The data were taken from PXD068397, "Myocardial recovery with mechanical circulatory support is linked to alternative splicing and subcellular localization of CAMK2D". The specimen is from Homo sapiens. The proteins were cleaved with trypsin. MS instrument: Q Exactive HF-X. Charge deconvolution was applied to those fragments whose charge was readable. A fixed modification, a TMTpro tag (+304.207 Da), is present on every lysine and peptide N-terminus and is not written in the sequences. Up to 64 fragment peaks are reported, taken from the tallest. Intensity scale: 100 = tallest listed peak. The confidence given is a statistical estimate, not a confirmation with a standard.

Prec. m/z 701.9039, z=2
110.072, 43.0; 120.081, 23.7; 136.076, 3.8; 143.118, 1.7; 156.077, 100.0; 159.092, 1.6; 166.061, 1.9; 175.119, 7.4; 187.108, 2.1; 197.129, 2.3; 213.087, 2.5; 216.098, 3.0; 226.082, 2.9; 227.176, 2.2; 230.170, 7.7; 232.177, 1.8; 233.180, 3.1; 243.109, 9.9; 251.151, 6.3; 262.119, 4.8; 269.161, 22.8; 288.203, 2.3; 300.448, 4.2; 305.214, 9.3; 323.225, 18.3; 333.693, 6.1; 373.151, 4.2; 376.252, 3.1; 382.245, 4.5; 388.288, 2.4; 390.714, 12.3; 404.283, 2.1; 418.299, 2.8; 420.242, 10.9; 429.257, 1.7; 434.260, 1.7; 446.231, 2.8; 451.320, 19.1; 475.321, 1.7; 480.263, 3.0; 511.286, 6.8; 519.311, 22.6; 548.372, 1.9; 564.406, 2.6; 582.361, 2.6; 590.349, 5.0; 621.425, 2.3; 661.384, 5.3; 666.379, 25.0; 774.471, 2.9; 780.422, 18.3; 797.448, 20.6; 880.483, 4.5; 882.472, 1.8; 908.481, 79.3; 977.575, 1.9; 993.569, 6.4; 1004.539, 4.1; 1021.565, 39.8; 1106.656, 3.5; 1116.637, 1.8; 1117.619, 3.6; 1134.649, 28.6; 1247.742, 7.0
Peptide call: DVFNQLLIH
P(correct): 0.99
Next best: nothing close
Mods: only the fixed ones | Elemental formula: C59[13C]7H104N14[15N]2O17 | Precursor mass error: -0.6 ppm | Share of listed intensity explained: 72% | Bonds covered: 8 of 8 | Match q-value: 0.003 | From protein: Tetratricopeptide repeat protein 38 (TTC38, Q5R3I4) | Protein positions: 416-424 | Protein's organism: Homo sapiens | Cleavage: one end was not made by the enzyme | Residues whose order the peaks leave open: none
Peak annotations: 110.072 immonium H, 120.081 immonium F, 156.077 y1+, 227.176 internal LL, 243.109 internal NQ, 251.151 y2-H2O+, 262.119 internal FN, 269.161 y2+, 305.214 cleaved tag, 382.245 y3+, 420.242 b1+, 519.311 b2+, 666.379 b3+, 780.422 b4+, 880.483 a5+, 908.481 b5+, 993.569 a6+, 1004.539 b6-NH3+, 1021.565 b6+, 1106.656 a7+, 1116.637 b7-H2O+, 1117.619 b7-NH3+, 1134.649 b7+, 1247.742 b8+